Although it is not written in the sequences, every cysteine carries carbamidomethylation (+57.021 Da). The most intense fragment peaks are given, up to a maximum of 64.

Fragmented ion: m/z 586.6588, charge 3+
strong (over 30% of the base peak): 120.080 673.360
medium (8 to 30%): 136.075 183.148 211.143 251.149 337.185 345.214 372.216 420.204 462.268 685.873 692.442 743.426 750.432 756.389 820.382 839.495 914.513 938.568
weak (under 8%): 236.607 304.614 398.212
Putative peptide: LPIPATVFVM[+15.9949]PNSSIR
Assignment confidence: high, 90%
Molecular formula: C80H132N20O22S | Share of listed intensity explained: 64% | Bond coverage: 6 of 15 | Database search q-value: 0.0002 | Taxon: Caenorhabditis elegans | Neutral mass: 1756.955 Da | Order not shown by the fragments: L1-P2, I3-V7, P11-N12, S13-R16
Peak labels: {"imm(F)": 120.080, "a2": 183.148, "b2": 211.143, "y6^2+": 337.185, "y4": 462.268, "y6": 673.360, "b7": 692.442, "y7": 820.382, "b8": 839.495, "b9": 938.568}

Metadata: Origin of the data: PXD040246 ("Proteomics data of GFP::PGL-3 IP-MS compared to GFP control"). Sample origin: Caenorhabditis elegans. Conditions of this sample: material: embryos; treatment: heat stress (26 °C); extract: GFP-Trap immunoprecipitation. Protein digestion was performed with trypsin. Data were collected with HCD fragmentation on Orbitrap Exploris 480.